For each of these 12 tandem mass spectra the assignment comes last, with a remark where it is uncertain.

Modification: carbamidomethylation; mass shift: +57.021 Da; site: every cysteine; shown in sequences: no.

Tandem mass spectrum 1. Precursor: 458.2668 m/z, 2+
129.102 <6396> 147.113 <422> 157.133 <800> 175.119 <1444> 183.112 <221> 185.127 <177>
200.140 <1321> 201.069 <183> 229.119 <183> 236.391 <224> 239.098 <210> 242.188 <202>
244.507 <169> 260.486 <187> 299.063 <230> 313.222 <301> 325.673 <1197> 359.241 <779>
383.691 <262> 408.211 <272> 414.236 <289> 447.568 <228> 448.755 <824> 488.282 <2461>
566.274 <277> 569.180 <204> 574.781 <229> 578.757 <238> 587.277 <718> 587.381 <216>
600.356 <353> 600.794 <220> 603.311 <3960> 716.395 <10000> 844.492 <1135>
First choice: AKLDEALR
Conf.: 0.95
Annotated peaks: int AL-CO 157.133 | y1 175.119 | b2-NH3 183.112 | int AL 185.127 | b2 200.140 | int LD 229.119 | int KL 242.188 | b3 313.222 | y3 359.241 | y7-NH3++ 414.236 | y4 488.282 | y5 603.311 | y6 716.395 | y7 844.492

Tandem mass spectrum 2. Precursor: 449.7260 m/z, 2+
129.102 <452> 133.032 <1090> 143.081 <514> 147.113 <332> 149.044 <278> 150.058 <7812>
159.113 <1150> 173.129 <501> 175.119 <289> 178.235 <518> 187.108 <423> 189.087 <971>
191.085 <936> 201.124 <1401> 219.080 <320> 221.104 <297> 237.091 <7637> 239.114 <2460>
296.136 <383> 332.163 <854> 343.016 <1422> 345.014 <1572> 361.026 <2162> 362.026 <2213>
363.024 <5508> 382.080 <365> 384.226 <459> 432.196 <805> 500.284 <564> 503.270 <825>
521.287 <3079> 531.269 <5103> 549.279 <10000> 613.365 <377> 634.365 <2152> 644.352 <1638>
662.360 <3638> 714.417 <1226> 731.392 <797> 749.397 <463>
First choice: unidentified

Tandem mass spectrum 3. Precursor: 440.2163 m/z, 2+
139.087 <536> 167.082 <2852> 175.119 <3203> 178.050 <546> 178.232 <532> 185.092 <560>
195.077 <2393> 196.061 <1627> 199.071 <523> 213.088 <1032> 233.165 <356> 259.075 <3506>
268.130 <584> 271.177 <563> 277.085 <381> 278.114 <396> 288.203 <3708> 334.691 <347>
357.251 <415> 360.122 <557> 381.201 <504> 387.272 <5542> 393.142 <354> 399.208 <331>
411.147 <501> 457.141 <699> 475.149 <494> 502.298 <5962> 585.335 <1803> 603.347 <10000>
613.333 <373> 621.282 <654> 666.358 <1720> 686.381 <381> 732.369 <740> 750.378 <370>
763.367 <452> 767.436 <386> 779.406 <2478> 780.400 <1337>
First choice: EM[+15.9949]TDVLR
Conf.: 0.99
Annotated peaks: y1 175.119 | b2-CH4SO 213.088 | b2-H2O 259.075 | y2-NH3 271.177 | b2 277.085 | y2 288.203 | b3-H2O 360.122 | y3 387.272 | b4-H2O 475.149 | y4 502.298 | y5-H2O 585.335 | y5 603.347 | y6-CH4SO 686.381 | y6-H2O 732.369 | y6 750.378

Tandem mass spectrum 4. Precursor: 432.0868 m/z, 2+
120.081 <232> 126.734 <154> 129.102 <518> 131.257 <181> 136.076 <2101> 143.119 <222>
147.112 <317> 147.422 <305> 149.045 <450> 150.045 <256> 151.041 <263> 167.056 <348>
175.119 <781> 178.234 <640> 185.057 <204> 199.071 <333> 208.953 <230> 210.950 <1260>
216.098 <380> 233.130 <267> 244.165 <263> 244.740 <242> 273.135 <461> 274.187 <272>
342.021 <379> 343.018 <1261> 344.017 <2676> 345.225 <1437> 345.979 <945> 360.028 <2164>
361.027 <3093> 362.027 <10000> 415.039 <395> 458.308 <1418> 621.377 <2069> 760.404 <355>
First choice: no reliable match

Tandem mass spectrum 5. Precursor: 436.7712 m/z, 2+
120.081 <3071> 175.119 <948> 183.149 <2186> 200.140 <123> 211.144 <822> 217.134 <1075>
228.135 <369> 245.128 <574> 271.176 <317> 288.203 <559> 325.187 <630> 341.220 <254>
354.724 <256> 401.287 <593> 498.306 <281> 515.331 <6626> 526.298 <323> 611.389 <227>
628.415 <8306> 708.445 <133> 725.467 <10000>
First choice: FPLNILR
Conf.: 0.90
Lower-ranked matches: FPINILR (confidence 0.05)
These differ only by I and L, which have the same mass.
Annotated peaks for the first candidate: imm(F) 120.081 | y1 175.119 | int PL-CO 183.149 | int LN-CO 200.140 | int PL 211.144 | a2 217.134 | int LN 228.135 | b2 245.128 | y2-NH3 271.176 | y2 288.203 | int PLN 325.187 | int LNI 341.220 | y6-NH3++ 354.724 | y3 401.287 | y4-NH3 498.306 | y4 515.331 | y5-NH3 611.389 | y5 628.415 | y6-NH3 708.445 | y6 725.467

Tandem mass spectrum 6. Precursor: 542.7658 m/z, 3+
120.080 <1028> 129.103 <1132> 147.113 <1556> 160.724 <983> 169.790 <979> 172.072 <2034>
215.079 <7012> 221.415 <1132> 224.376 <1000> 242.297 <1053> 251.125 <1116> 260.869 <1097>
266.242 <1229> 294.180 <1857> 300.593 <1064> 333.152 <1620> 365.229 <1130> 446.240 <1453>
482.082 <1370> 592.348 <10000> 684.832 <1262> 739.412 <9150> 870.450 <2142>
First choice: unidentified

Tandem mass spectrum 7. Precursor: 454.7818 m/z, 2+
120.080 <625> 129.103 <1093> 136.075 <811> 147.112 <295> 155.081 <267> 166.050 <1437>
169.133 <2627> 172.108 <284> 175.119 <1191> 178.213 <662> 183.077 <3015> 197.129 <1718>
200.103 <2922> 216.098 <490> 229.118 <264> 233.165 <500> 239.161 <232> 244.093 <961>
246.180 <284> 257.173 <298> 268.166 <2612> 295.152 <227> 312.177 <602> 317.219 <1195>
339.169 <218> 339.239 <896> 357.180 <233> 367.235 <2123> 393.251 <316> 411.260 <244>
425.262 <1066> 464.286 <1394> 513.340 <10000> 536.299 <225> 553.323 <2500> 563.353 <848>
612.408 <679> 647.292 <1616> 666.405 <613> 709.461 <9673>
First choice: AQPVPVAVK
Conf.: 0.90
Annotated peaks: y1-H2O 129.103 | y1 147.112 | int PV-CO 169.133 | a2 172.108 | b2-NH3 183.077 | int PV 197.129 | b2 200.103 | y2 246.180 | y5++ 257.173 | int PVA 268.166 | y3 317.219 | int VPVA 367.235 | int PVPV 393.251 | int PVPVA 464.286 | y5 513.340 | int PVPVAV 563.353 | y6 612.408 | y7 709.461

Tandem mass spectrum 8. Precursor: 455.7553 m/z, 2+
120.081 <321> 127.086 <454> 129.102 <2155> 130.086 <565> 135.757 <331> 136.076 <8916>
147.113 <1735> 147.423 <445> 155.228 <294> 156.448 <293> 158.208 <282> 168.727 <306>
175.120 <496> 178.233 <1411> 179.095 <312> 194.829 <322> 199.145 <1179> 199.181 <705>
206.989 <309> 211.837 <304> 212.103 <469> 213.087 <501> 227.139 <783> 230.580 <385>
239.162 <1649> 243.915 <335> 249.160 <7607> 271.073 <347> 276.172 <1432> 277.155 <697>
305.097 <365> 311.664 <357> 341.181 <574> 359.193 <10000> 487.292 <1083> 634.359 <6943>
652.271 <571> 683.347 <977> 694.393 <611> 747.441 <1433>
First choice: YIFKPDK
Conf.: 0.85
Annotated peaks: imm(F) 120.081 | y1-H2O 129.102 | y1-NH3 130.086 | imm(Y) 136.076 | y1 147.113 | int PD 213.087 | a2 249.160 | int FK 276.172 | b2 277.155 | y3-H2O 341.181 | y3 359.193 | y4 487.292 | y5 634.359 | y6 747.441

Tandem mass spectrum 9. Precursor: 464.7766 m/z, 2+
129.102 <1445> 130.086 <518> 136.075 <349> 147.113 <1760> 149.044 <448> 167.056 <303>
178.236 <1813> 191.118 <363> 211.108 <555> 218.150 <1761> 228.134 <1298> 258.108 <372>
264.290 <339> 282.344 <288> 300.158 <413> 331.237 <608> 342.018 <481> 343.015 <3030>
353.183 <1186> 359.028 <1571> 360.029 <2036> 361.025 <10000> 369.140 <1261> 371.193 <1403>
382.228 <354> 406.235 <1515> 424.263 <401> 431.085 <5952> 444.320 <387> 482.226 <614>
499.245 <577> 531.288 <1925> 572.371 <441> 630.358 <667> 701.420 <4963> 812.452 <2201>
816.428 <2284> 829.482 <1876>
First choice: VQEQLIAK
Conf.: 0.99
Annotated peaks: y1-H2O 129.102 | y1-NH3 130.086 | y1 147.113 | b2-NH3 211.108 | y2 218.150 | b2 228.134 | y3 331.237 | int EQL-H2O 353.183 | int EQL 371.193 | y7-H2O++ 406.235 | y4 444.320 | y5 572.371 | y6 701.420 | y7-NH3 812.452 | y7 829.482

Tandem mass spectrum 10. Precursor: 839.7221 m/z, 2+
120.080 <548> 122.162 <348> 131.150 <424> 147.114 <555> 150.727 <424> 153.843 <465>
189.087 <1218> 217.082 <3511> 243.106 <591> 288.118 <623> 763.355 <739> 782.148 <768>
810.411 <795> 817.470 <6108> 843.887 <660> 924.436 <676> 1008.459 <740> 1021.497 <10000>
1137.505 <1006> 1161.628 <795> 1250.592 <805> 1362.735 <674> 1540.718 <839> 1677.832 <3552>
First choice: none found

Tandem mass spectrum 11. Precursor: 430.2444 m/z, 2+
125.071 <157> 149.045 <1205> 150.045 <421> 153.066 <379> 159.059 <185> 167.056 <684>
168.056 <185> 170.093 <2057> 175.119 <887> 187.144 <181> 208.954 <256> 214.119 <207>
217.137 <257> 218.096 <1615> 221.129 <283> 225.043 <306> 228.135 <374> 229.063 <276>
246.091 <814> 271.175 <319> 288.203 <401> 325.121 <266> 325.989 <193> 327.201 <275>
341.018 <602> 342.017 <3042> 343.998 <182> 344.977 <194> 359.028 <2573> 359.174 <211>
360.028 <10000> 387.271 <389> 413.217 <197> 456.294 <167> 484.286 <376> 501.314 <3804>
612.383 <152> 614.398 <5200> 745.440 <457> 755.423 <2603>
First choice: NMINVLR
Conf.: 0.98
Annotated peaks: y1 175.119 | a2 218.096 | b2-NH3 229.063 | b2 246.091 | y2-NH3 271.175 | y2 288.203 | int INV 327.201 | b3 359.174 | y3 387.271 | y4-NH3 484.286 | y4 501.314 | y5 614.398 | y6 745.440

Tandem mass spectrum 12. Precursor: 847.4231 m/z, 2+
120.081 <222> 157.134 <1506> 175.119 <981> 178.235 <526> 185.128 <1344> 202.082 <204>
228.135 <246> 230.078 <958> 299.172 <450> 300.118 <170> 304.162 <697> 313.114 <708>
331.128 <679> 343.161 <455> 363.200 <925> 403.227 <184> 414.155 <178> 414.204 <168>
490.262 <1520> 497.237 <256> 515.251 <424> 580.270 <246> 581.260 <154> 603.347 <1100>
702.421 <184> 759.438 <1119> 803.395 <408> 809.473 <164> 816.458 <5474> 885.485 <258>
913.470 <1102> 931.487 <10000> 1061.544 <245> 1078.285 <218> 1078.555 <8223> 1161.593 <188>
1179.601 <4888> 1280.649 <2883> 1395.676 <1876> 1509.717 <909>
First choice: unassigned

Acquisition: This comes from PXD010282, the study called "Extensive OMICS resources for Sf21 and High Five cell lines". Species listed for the study: Spodoptera frugiperda and Trichoplusia ni. Enzyme used for proteolysis: trypsin. Fragment m/z values are singly charged equivalents where a charge could be assigned, and as recorded otherwise.